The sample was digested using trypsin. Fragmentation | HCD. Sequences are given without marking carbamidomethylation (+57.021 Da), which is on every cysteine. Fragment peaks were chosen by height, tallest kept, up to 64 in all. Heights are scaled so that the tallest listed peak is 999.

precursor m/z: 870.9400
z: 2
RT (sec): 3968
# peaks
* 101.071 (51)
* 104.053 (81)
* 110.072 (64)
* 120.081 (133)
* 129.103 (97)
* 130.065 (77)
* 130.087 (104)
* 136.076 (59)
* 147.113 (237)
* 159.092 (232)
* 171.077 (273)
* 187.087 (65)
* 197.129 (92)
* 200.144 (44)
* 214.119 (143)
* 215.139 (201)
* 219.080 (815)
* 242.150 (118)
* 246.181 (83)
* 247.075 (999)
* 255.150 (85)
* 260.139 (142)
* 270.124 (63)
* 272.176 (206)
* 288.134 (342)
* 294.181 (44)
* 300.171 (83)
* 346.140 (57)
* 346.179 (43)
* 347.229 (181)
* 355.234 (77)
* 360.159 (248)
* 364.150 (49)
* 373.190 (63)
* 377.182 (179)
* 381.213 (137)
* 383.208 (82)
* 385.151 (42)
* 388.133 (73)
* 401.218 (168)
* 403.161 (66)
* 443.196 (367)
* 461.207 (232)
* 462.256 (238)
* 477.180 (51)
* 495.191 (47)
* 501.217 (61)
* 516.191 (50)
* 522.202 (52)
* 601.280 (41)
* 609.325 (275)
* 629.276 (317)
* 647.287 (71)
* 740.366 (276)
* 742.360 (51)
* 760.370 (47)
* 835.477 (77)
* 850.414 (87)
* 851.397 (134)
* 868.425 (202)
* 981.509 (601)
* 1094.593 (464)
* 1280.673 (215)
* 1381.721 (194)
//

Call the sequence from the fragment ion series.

Neutral mass 1739.865 Da (precursor m/z 870.9400, 2+).

Reading the y ions from the C-terminus, with water plus a proton (19.018) as the start:
y1 147.113: +128.095 = K
y2 246.181: +99.068 = V
y3 347.229: +101.048 = T
y4 462.256: +115.027 = D
y5 609.325: +147.069 = F
y6 740.366: +131.041 = M
y7 868.425: +128.059 = Q
y8 981.509: +113.084 = L/I
y9 1094.593: +113.084 = L/I
y10 1280.673: +186.080 = W
y11 1381.721: +101.048 = T
Gap between the last y ion and the whole peptide (MH+): 359.15 = residues left unassigned

Beginning at a proton (1.007), read the b ions from the N-terminus:
b2 247.075: +246.068 = a gap that fits D + M (order open)
b3 360.159: +113.084 = L/I
b4 461.207: +101.048 = T
b5 647.287: +186.080 = W
b6 760.370: +113.083 = L/I

From these steps alone: [gap 246.068]LTWLLQMFDTVK. Any L could be I.

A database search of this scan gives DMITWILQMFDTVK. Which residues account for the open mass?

DM accounts for the 246.068 gap (calc. 246.067).
The peptide's calculated mass is 1739.863 Da.

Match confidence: 0.99
Interpreted peaks: 147.113 = y1 | 246.181 = y2 | 347.229 = y3 | 462.256 = y4 | 609.325 = y5 | 740.366 = y6 | 868.425 = y7 | 981.509 = y8 | 1094.593 = y9 | 1280.673 = y10 | 1381.721 = y11 | 247.075 = b2 | 360.159 = b3 | 461.207 = b4 | 647.287 = b5 | 760.370 = b6 | 129.103 = y1-H2O | 130.087 = y1-NH3 | 850.414 = y7-H2O | 851.397 = y7-NH3 | 443.196 = b4-H2O | 629.276 = b5-H2O | 742.360 = b6-H2O | 219.080 = a2 | 197.129 = int IT-H2O | 215.139 = int IT | 242.150 = int LQ | 260.139 = int TW-CO | 270.124 = int TW-H2O | 272.176 = int WI-CO | 288.134 = int TW | 300.171 = int WI | 346.140 = int FDT-H2O | 346.179 = int MIT | 355.234 = int ILQ | 364.150 = int FDT | 373.190 = int LQM | 383.208 = int ITW-H2O | 401.218 = int ITW | 495.191 = int MFDT | 522.202 = int QMFD | 101.071 = imm(Q) | 104.053 = imm(M) | 120.081 = imm(F) | 159.092 = imm(W)